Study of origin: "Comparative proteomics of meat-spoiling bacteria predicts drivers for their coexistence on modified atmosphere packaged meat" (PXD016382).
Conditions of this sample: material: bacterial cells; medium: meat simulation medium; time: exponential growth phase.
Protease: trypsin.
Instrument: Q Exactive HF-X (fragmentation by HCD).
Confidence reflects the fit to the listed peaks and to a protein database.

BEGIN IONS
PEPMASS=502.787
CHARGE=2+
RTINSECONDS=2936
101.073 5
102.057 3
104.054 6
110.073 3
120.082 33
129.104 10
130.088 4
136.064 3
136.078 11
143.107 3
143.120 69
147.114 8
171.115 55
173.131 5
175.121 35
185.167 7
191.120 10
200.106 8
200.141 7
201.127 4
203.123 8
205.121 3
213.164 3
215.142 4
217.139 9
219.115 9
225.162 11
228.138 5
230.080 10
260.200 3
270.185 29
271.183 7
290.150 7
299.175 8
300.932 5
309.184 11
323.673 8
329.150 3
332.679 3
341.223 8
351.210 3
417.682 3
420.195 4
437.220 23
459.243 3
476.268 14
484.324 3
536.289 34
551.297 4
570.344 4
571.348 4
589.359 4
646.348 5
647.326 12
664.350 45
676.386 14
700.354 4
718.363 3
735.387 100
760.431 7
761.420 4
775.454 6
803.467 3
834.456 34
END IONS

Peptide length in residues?
Residues: 9.

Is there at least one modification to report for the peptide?
None.

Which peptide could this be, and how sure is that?
GLVAQVFDR 99%

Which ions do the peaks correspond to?
735.387 y6, 143.120 a2, 171.115 b2, 664.350 y5, 175.121 y1, 536.289 y4, 834.456 y7, 120.082 immonium F, 270.185 b3, 437.220 y3, 647.326 y5-17, 323.673 y5-18^2, 299.175 internal-VAQ, 341.223 b4, 200.106 internal-AQ, 200.141 internal-QV-28, 185.167 internal-LV-28, 290.150 y2, 101.073 immonium Q, 228.138 internal-QV, 420.195 y3-17, 213.164 internal-LV, 332.679 y5^2, 718.363 y6-17

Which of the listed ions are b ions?
b2, b3 and b4.

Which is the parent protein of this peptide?
GNAT family N-acetyltransferase (KII88_01505, A0AB35FX60, Leuconostoc gelidum), residues 42 to 50.

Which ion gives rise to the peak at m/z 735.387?
At m/z 735.387: y6, corresponding to the last 6 residues (AQVFDR), charge 1+.

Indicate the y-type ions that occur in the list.
y1, y2, y3, y4, y5, y6 and y7.